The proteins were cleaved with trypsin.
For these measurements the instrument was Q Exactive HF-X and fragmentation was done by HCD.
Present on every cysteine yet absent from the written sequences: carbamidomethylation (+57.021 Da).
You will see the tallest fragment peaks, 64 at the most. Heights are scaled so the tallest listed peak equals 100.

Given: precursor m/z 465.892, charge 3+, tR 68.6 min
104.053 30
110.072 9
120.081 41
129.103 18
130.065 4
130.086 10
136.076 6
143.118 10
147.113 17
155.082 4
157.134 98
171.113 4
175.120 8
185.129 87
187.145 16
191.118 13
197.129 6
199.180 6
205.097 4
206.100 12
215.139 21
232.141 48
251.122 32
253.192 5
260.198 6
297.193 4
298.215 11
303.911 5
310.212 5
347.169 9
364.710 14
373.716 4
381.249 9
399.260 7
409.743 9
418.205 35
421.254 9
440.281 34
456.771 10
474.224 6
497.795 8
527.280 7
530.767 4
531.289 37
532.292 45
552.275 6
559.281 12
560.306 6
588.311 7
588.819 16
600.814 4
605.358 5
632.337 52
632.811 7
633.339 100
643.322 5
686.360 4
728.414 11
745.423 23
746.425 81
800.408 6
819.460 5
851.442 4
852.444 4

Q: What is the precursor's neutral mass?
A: The m/z less the proton mass (1.00728), all multiplied by 3, is 1394.654 Da.

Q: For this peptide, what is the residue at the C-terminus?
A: Residue: lysine (K).

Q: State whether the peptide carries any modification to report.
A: Yes. What should be reported: oxidation on M5.

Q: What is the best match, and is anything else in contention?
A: MFGLM[Oxidation]NSHAMLK
How sure: 0.99

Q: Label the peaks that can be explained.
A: imm. M (104.053) | imm. H (110.072) | imm. F (120.081) | y1-H2O (129.103) | y1-NH3 (130.086) | y1 (147.113) | a2 (251.122) | y2 (260.198) | y8++ (474.224) | y10-CH4SO++ (527.280) | y9++ (530.767) | y10++ (559.281) | y11-CH4SO++ (600.814) | y11++ (632.811) | y6 (686.360) | y7 (800.408)
Another precursor seems to contribute: ALLTLADGR (2+, m/z 465.28): y1 (175.120) | b2 (185.129) | y2 (232.141) | y3 (347.169) | b4 (399.260) | y4 (418.205) | y5 (531.289) | y6 (632.337) | y7 (745.423)